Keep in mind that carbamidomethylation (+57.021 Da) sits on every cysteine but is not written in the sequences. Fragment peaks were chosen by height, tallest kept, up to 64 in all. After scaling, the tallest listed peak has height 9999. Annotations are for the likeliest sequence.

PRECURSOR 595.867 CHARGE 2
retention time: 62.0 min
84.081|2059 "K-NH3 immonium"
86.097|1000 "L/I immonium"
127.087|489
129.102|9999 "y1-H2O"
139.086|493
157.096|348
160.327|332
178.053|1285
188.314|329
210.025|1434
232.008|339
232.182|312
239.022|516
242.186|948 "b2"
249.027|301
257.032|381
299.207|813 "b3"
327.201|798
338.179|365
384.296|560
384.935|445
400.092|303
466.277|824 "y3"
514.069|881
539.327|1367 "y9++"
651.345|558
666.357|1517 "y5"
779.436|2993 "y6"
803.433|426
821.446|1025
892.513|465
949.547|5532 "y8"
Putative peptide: LKGILAEYRK, probability 0.99
Calculated monoisotopic mass: 1189.7183 Da | Explained intensity: 69% | Bond coverage: 6 of 9 | Observed mass: 1189.719 Da

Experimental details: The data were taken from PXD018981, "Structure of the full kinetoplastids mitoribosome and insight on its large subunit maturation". Organisms in this study: Leishmania tarentolae and Trypanosoma cruzi cruzi. The protease used was trypsin. Note that the instrument was Q Exactive.